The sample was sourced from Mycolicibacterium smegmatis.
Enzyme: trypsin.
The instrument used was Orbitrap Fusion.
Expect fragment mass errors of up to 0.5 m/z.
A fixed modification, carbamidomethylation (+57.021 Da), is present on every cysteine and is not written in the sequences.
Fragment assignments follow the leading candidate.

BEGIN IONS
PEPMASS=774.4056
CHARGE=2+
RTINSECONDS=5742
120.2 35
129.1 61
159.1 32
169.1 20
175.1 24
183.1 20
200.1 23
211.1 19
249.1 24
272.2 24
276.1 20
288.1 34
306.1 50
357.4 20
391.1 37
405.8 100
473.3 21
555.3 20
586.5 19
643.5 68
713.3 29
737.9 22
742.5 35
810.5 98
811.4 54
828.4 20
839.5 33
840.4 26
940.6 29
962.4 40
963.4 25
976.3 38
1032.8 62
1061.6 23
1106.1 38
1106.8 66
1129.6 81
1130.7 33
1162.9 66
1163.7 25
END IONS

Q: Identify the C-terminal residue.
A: Arginine [R].

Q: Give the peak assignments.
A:
m/z 175.1: y1 +R
m/z 643.5: y5
m/z 1032.8: y8 +ILY
m/z 1129.6: y9 +P
m/z 249.1: b2 +TM[+15.9949]
m/z 306.1: b3 +G
m/z 742.5: b7
m/z 272.2: y2-17
m/z 288.1: b3-18
m/z 159.1: imm W
m/z 1130.7: y9 iso1

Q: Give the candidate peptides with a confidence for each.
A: TM[+15.9949]GLPILYPWANR
Confidence: almost certain
Other contenders: none in contention

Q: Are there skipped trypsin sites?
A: It has none.

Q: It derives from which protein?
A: Aldose 1-epimerase subfamily protein (MSMEG_0717, A0QQD7), residues 54 to 66.

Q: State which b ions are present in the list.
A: b2, b3 and b7.